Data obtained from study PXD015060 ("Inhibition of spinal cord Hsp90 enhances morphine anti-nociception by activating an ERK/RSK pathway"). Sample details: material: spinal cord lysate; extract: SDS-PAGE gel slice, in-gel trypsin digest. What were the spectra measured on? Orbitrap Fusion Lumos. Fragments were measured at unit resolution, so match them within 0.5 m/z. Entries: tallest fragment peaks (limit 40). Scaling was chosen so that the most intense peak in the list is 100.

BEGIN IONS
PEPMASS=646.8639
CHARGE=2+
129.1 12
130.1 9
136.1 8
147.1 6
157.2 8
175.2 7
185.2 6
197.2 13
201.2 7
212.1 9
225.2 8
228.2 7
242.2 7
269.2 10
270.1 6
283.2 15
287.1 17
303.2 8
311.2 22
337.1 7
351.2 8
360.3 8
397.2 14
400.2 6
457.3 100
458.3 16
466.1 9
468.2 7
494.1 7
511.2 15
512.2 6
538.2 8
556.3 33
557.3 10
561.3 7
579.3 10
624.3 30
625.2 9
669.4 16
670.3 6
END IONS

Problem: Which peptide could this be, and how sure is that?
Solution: (-17.03)-QIGDNLIVPGGVK - 0.99

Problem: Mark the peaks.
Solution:
y5	457.3
y6	556.3
b6	624.3
y5 iso1	458.3
y7	669.4
b5	511.2
b4	397.2
a2	197.2
y1-H2O	129.1
y6 iso1	557.3
b6 iso1	625.2
y3	303.2
y4	360.3
b2	225.2
y2-H2O	228.2
b5-NH3	494.1
y7 iso1	670.3
y1	147.1
b5 iso1	512.2